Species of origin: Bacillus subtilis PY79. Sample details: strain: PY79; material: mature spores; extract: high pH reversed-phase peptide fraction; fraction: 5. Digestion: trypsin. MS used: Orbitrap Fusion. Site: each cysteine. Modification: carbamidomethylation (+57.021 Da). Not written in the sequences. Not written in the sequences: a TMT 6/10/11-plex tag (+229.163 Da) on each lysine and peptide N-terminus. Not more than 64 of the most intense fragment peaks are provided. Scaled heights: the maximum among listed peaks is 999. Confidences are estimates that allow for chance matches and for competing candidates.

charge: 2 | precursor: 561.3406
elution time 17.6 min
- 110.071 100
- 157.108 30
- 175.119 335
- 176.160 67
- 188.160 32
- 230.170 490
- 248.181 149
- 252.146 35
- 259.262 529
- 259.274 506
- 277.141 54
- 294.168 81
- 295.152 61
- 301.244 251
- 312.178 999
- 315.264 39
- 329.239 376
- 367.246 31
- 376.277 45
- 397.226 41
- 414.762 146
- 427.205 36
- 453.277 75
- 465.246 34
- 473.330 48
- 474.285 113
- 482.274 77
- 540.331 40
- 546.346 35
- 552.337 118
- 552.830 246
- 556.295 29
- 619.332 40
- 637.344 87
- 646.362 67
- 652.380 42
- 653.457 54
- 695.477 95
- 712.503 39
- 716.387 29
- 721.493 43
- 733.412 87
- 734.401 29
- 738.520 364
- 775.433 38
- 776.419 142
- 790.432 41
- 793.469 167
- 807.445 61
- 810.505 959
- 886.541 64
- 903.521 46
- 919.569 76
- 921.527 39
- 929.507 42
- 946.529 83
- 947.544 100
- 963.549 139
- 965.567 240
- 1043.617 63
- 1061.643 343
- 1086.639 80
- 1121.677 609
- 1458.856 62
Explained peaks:
- y1, 175.119
- y2, 312.178
- y3, 427.205
- y6^2, 397.226
- b1, 329.239
- b4, 695.477
- b5, 810.505
- b6^2, 474.285
- y1-H2O, 157.108
- y2-H2O, 294.168
- y2-NH3, 295.152
- y6-H2O, 775.433
- y6-NH3, 776.419
- a1, 301.244
- precursor-H2O^2, 552.337
- precursor-NH3^2, 552.830
- precursor, 1121.677
- int. PLR, 367.246
- int. PLRD, 482.274
- int. PLRDH, 619.332
- imm. H, 110.071
- whole tag, 230.170
Shortlist:
1. VPLRDHR 0.90
PTMs: only the fixed ones
Elemental formula: C46[13C]4H85N16[15N]O12
Error: -0.1 ppm
Cleavages seen: 4 of 6
Protein: NAD-dependent malic enzyme 3 (malS, O34389)
Position in protein: 294-300
Neutral mass: 1120.667 Da
Residues the ladder does not order: P2-R4